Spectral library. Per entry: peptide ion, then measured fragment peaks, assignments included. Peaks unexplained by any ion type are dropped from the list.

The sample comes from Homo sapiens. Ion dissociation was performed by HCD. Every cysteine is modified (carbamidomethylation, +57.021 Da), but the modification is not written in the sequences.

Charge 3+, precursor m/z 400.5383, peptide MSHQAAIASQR
mz:110.073 | intensity:80 | label:immonium H
mz:157.136 | intensity:44 | label:int AI-CO
mz:158.094 | intensity:33 | label:y1-NH3
mz:175.121 | intensity:147 | label:y1
mz:185.130 | intensity:27 | label:int AI
mz:197.105 | intensity:25 | label:int SH-CO
mz:216.100 | intensity:32 | label:int SQ
mz:225.100 | intensity:76 | label:int SH
mz:266.128 | intensity:44 | label:int HQ
mz:286.154 | intensity:61 | label:y2-NH3
mz:303.180 | intensity:86 | label:y2
mz:337.165 | intensity:26 | label:int HQA
mz:338.129 | intensity:26 | label:b3-H2O
mz:353.161 | intensity:54 | label:int SHQ
mz:356.141 | intensity:69 | label:b3
mz:390.214 | intensity:436 | label:y3
mz:408.202 | intensity:39 | label:int HQAA
mz:424.200 | intensity:53 | label:int SHQA
mz:443.241 | intensity:52 | label:y4-H2O
mz:444.226 | intensity:41 | label:y4-NH3
mz:461.251 | intensity:1000 | label:y4
mz:484.203 | intensity:110 | label:b4
mz:527.243 | intensity:29 | label:a5
mz:537.227 | intensity:30 | label:b5-H2O
mz:555.239 | intensity:216 | label:b5
mz:574.338 | intensity:294 | label:y5
mz:598.285 | intensity:48 | label:a6
mz:608.267 | intensity:31 | label:b6-H2O
mz:609.256 | intensity:33 | label:b6-NH3
mz:626.278 | intensity:323 | label:b6
mz:645.378 | intensity:57 | label:y6
mz:716.415 | intensity:42 | label:y7
mz:739.370 | intensity:47 | label:b7
mz:844.476 | intensity:58 | label:y8
Chance of being right: 0.99